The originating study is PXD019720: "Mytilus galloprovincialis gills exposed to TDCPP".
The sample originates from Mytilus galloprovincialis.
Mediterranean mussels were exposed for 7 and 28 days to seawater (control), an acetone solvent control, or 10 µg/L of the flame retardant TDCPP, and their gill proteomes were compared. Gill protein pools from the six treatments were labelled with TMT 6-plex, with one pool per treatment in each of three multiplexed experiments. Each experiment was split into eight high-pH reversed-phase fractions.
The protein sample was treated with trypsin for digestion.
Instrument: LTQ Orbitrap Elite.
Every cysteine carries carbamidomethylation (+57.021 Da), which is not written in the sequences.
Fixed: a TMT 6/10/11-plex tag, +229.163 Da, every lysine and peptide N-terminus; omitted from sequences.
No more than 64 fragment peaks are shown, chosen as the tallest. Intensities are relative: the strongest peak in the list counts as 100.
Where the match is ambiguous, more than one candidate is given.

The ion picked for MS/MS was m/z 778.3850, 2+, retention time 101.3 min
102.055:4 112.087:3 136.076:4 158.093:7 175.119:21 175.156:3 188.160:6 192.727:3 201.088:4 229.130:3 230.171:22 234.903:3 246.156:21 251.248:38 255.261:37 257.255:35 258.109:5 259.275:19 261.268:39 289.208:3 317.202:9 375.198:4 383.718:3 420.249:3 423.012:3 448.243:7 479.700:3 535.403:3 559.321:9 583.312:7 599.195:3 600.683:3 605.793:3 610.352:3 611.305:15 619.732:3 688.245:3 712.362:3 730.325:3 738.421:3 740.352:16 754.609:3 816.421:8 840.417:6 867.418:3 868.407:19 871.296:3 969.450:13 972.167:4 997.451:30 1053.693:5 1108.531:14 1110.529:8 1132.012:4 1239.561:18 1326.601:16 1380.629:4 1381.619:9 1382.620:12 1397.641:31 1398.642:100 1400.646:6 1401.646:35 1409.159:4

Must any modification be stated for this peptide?
No reportable modification.

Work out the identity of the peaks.
y1	175.119
y2	246.156
y3	375.198
y5	559.321
y7	816.421
y9	1108.531
y10	1239.561
b1	317.202
b2	448.243
b3	611.305
b4	740.352
b5	868.407
b6	997.451
b7	1110.529
y1-17	158.093
y2-17	229.130
a1	289.208
a2	420.249
a3	583.312
a5	840.417
a6	969.450
immonium E	102.055
immonium R-17	112.087
immonium Y	136.076
tag ion	230.171

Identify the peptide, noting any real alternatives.
SMYEQELAEAR, probability 99%

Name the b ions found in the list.
b1, b2, b3, b4, b5, b6 and b7.

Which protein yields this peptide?
Neurofilament medium polypeptide (Neurofilament 3) (MGAL_10B066059, A0A8B6BJC2), residues 155 to 165.

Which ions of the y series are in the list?
y1, y2, y3, y5, y7, y9 and y10.